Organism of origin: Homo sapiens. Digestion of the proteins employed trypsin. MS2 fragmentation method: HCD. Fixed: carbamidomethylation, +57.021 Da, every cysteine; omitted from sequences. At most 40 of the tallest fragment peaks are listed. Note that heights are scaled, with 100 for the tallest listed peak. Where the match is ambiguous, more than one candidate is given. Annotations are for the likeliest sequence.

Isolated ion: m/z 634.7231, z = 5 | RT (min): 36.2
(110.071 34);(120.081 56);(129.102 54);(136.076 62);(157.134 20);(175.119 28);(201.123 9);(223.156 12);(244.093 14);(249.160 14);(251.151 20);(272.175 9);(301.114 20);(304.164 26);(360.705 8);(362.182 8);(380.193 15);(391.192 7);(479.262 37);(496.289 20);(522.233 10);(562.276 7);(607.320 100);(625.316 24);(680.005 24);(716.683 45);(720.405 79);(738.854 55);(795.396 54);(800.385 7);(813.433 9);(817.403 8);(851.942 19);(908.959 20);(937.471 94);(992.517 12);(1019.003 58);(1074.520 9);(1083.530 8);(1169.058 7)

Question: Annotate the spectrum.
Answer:
175.12 → y1 +R
738.85 → y11^2
795.40 → y12^2 +L
851.94 → y13^2 +I
908.96 → y14^2 +N
937.47 → y15^2 +G
625.32 → y15^3
1019.00 → y16^2 +Y
1169.06 → y19^2 +GDQ
817.40 → y20^3 +L
251.15 → b2 +HI
380.19 → b3 +E
479.26 → b4 +V
607.32 → b5 +Q
304.16 → b5^2
720.41 → b6 +I
360.71 → b6^2
1074.52 → y17-NH3^2
362.18 → b3-H2O
223.16 → a2
201.12 → SI internal
244.09 → DQ internal
301.11 → GDQ internal
110.07 → imm H
136.08 → imm Y

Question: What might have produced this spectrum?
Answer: HIEVQILGDQYGNILHLYERDCSIQR
Confidence: very strong, 99%

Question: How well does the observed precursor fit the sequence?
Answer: The theoretical m/z is 634.7228, which gives an error of +0.5 ppm.

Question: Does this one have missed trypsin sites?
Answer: Cleavage did not occur after R20; the total is 1.

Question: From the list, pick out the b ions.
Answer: b2, b3, b4, b5 and b6.

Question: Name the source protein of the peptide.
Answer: Pyruvate carboxylase, mitochondrial (PC, P11498), residues 244 to 269.